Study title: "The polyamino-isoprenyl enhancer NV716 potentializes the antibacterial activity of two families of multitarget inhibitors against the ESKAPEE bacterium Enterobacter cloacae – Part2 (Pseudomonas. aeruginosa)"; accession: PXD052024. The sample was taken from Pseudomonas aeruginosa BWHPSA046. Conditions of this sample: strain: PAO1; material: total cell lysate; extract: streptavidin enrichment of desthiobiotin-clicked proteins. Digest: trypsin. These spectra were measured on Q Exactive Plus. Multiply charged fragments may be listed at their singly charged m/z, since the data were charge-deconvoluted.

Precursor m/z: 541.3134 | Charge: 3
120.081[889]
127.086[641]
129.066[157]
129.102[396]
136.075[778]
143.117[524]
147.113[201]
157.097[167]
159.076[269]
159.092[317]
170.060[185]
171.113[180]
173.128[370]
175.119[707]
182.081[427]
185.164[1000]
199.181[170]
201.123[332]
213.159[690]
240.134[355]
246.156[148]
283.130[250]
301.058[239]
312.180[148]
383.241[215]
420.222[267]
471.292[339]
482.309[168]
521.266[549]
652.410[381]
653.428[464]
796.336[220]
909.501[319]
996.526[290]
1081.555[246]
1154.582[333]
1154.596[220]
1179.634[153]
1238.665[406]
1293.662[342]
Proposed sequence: VLK[+43.0058]SLEEQGLVHVK (prob. 0.35) / something else (prob. 0.65)
Measured neutral mass: 1620.918 Da
Annotation:
129.102: y1-H2O
147.113: y1
185.164: a2
213.159: b2
383.241: y3
471.292: b4
482.309: y4
652.410: y6
909.501: y8
1238.665: y11